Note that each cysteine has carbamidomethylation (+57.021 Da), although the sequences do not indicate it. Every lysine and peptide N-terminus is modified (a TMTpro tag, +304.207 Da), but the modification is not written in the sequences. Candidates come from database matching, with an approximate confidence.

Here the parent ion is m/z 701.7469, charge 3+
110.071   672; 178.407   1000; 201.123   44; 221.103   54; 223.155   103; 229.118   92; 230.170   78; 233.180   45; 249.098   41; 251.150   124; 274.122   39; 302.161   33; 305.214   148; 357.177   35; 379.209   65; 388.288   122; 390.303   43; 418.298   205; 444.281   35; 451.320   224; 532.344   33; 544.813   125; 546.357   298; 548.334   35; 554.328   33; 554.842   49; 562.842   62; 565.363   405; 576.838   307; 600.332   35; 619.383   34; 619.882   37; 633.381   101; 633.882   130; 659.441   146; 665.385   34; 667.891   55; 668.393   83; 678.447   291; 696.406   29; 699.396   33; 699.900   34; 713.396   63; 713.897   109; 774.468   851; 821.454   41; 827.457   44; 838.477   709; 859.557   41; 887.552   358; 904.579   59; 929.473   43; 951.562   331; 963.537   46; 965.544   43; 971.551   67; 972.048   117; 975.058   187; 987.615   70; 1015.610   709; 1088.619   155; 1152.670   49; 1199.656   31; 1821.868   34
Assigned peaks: 451.320 y1, 565.363 y2, 678.447 y3, 838.477 y4, 951.562 y5, 1088.619 y6, 544.813 y6^2+, 665.385 y8^2+, 418.298 b1, 546.357 b2, 659.441 b3, 774.468 b4, 887.552 b5, 1015.610 b6, 1152.670 b7, 576.838 b7^2+, 633.381 b8^2+, 713.396 b9^2+, 548.334 y2-NH3, 821.454 y4-NH3, 1199.656 y7-NH3, 600.332 y7-NH3^2+, 713.897 y9-H2O^2+, 390.303 a1, 859.557 a5, 987.615 a6, 201.123 int. ID-CO, 223.155 int. HL-CO, 229.118 int. ID, 251.150 int. HL, 274.122 int. LC, 357.177 int. QID, 379.209 int. IQH, 110.071 H immonium, 305.214 cleaved tag, 633.882 b8^2+ iso1
Possible sequences:
  LQIDIQHLCLNK (prob. 99%)
Chemical formula: C81[13C]14H161N21[15N]4O25S
Theoretical neutral mass: 2102.2167 Da
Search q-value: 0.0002
Protein match: tRNA:m(4)X modification enzyme TRM13 homolog (TRMT13, Q9NUP7)
Position in protein: 238-249
Organism: Homo sapiens
Observed mass: 2102.219 Da
Residues whose order the peaks leave open: none

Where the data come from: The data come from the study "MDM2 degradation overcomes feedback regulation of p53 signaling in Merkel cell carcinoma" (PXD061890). The sample was prepared from Homo sapiens. Protease for the digest: trypsin. Acquisition details: instrument Orbitrap Fusion Lumos, fragmentation HCD.